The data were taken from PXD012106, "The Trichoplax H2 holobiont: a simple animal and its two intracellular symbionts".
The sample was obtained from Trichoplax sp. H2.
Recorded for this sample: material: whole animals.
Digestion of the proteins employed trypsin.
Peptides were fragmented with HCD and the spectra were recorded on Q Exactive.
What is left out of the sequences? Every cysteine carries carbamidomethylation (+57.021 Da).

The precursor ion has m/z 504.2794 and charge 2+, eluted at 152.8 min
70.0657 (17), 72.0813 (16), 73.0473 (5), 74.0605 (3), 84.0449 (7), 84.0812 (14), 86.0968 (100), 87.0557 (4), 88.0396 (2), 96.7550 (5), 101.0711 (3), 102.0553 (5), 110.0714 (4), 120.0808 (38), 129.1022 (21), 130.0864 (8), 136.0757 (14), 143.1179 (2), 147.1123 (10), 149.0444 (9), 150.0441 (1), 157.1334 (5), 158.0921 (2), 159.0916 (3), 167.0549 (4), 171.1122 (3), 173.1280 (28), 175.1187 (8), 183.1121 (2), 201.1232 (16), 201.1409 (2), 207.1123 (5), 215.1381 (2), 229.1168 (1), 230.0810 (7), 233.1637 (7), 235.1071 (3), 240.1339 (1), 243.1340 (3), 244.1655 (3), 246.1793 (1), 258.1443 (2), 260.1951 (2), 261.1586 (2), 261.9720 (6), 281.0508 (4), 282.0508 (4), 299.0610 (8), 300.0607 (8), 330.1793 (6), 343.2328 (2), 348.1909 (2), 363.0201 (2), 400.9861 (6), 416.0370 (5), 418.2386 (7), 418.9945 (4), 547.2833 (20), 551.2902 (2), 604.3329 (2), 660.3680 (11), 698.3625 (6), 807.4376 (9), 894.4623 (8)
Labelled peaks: imm. L/I (86.0968); imm. F (120.0808); a2 (173.1280); y5 (547.2833); b2 (201.1232); y6 (660.3680); y7 (807.4376); y8 (894.4623); y1 (175.1187); imm. E-H2O (84.0449); y4 (418.2386); int. FL-CO (233.1637); b3-H2O (330.1793); int. SF-CO (207.1123); imm. E (102.0553); imm. T (74.0605); int. LE (243.1340); int. SF (235.1071); b2-H2O (183.1121); int. FL (261.1586); int. LE-CO (215.1381); y1-NH3 (158.0921); b3 (348.1909)
Proposed peptides: {"ISFLETAAR": 0.99}
Elemental formula: C45H74N12O14
Explained intensity: 56%
Source protein: Myosin motor domain-containing protein (TRIADDRAFT_49825, B3RJX2)
Protein positions: 780-788
Measured neutral mass: 1006.544 Da
Residues the ladder does not order: T6-A8